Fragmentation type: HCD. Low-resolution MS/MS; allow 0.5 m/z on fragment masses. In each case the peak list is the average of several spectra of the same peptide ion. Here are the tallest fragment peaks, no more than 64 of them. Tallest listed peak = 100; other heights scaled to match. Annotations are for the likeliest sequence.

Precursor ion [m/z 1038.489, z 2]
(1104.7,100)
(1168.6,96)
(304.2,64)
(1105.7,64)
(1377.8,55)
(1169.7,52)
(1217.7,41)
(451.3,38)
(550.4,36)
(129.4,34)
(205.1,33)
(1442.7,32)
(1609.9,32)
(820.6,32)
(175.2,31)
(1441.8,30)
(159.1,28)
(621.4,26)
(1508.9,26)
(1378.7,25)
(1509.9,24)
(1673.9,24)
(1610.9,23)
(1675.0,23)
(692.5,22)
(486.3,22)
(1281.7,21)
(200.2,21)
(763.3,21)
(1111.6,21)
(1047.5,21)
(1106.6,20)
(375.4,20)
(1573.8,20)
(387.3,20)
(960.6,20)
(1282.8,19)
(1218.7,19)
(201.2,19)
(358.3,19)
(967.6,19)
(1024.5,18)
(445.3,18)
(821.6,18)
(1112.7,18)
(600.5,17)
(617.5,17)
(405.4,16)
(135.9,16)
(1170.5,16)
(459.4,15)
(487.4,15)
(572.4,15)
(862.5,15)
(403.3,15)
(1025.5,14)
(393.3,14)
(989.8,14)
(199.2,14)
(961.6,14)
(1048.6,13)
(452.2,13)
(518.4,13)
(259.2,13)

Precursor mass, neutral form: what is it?
Subtract 1.00728 from the m/z and multiply the result by 2: 2074.963 Da.

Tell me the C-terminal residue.
Arginine, i.e. R.

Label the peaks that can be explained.
175.2 = y1; 451.3 = y3; 550.4 = y4; 621.4 = y5; 692.5 = y6; 763.3 = y7; 820.6 = y8; 967.6 = y9; 1024.5 = y10; 1111.6 = y11; 1168.6 = y12; 1281.7 = y13; 1441.8 = y14; 205.1 = b2; 403.3 = b4; 486.3 = b5-H2O; 617.5 = b6-H2O; 375.4 = a4; 304.2 = y2 or b3; 452.2 = y3 M+1; 821.6 = y8 M+1; 1025.5 = y10 M+1; 1112.7 = y11 M+1; 1169.7 = y12 M+1; 1282.8 = y13 M+1; 1442.7 = y14 M+1

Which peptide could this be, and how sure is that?
FGVVTMC(cam)IGSGM(ox)GAAAVFER
Reliability: 0.99
Other contenders: -

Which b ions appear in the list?
b2 and b4.

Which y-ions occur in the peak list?
y1, y3, y4, y5, y6, y7, y8, y9, y10, y11, y12, y13 and y14.

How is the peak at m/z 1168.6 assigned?
The ion y12 gives the peak at m/z 1168.6; it corresponds to the last 12 residues (GSGMGAAAVFER), charge 1+.